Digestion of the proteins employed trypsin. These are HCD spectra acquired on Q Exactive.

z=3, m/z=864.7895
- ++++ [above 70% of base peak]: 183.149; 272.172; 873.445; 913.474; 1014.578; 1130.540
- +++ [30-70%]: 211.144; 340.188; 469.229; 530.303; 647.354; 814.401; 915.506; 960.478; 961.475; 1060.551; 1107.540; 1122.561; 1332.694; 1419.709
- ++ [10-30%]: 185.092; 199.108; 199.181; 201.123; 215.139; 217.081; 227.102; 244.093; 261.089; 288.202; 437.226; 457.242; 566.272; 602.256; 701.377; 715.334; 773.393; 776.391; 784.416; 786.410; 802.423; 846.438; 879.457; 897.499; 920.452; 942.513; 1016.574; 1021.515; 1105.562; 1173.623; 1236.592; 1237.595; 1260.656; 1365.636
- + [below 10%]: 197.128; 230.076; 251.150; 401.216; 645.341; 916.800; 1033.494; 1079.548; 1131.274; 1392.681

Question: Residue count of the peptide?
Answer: It has 23 residues.

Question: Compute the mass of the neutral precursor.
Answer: Take the m/z, subtract 1.00728, multiply what remains by 3, and you get 2591.347 Da.

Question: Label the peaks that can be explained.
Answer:
mz,ion
530.303,y4
645.341,y5 +D
773.393,y6 +Q
920.452,y7 +F
1021.515,y8 +T
1122.561,y9 +T
1332.694,y11 +PL
1419.709,y12 +S
602.256,b6
715.334,b7 +L
814.401,b8 +V
913.474,b9 +V
457.242,b9++
1060.551,b10 +F
1173.623,b11 +L
1260.656,b12 +S
786.410,b15++ +PLT

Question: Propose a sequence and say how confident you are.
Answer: GRSDADLVVFLSPLTTFQDQLNR (99%)

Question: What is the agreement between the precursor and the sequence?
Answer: The calculated m/z equals 864.7854; accordingly, the error equals +4.7 ppm.

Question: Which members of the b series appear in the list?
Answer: b6, b7, b8, b9, b10, b11, b12 and b15.

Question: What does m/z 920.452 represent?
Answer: The signal at m/z 920.452 corresponds to y7, namely the last 7 residues (FQDQLNR), charge 1+.

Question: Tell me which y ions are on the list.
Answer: y4, y5, y6, y7, y8, y9, y11 and y12.